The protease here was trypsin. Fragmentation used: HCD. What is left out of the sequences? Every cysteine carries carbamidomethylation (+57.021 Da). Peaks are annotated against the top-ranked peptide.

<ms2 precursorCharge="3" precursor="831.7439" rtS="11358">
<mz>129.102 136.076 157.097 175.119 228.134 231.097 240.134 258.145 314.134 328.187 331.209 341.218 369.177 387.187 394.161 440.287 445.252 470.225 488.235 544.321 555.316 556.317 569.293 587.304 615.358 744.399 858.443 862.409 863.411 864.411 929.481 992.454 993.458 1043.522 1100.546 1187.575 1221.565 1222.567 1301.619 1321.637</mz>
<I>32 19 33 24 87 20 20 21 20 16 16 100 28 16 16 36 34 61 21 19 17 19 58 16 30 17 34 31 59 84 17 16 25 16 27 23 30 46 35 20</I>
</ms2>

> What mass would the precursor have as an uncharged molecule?
Taking the proton mass 1.00728 off the m/z and then multiplying by 3 gives 2492.210 Da.

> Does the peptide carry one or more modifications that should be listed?
Yes, it has carbamylation on the N-terminus.

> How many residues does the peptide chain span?
The peptide is 23 residues long.

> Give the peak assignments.
228.134 (LN internal) | 470.225 (b4-H2O+) | 569.293 (b5-H2O+) | 1301.619 (y13+) | 858.443 (y8+) | 445.252 (y4+) | 157.097 (b1+) | 129.102 (a1+) | 615.358 (y6+) | 369.177 (b3-H2O+) | 1100.546 (y11+) | 175.119 (y1+) | 1187.575 (y12+) | 258.145 (b2+) | 488.235 (b4+) | 231.097 (TE internal) | 240.134 (b2-H2O+) | 136.076 (immonium Y) | 544.321 (y5+) | 929.481 (y9+) | 744.399 (y7+) | 394.161 (TEY internal) | 387.187 (b3+) | 587.304 (b5+) | 1043.522 (y10+) | 331.209 (y3+)

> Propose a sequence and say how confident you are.
[Carbamyl]-LTETVVTEYLNSGNANEAVNGVR
Match probability: 99%